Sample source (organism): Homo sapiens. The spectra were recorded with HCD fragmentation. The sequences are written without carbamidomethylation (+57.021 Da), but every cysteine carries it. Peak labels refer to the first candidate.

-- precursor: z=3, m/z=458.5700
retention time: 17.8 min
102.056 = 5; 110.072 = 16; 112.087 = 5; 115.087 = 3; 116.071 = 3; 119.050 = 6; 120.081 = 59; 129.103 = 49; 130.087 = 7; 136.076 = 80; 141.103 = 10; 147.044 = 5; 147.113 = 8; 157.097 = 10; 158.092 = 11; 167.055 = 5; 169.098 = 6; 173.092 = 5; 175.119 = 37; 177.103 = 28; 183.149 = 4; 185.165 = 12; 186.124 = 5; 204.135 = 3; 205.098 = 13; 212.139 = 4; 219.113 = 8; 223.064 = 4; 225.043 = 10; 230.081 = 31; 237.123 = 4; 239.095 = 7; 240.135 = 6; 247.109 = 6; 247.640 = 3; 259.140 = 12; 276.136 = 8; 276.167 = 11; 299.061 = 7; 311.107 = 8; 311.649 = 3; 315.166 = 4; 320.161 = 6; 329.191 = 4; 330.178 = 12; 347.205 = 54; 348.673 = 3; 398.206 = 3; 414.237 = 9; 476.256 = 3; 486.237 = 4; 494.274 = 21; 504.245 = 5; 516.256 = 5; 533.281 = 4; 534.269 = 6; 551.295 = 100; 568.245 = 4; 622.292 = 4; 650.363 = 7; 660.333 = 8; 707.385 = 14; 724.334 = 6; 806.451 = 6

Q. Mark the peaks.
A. y1 +R 175.119, y2 +T 276.167, y3 +A 347.205, y4 +F 494.274, y4^2 247.640, y5 +G 551.295, y6 +V 650.363, y7 +G 707.385, y8 +V 806.451, b2 +YM(+15.99) 311.107, b4 +KE 568.245, b6 +VG 724.334, y1-NH3 158.092, y2-NH3 259.140, y3-H2O 329.191, y3-NH3 330.178, y5-H2O 533.281, y5-NH3 534.269, b2-CH4SO 247.109, b4-CH4SO 504.245, b6-CH4SO 660.333, internal VG-CO 129.103, internal VG 157.097, internal AT 173.092, internal GF-CO 177.103, internal GF 205.098, internal FA 219.113, internal M(+15.99)K 276.136, internal FAT 320.161, internal KEVG 414.237, immonium E 102.056, immonium R-NH3 112.087, immonium F 120.081, immonium Y 136.076

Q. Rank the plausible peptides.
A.
1. YM(+15.99)KEVGVGFATR (fairly high, 90%)

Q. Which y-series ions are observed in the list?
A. y1, y2, y3, y4, y5, y6, y7 and y8.

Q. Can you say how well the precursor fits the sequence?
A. Taking 458.5676 as the calculated m/z, the error equals +5.3 ppm.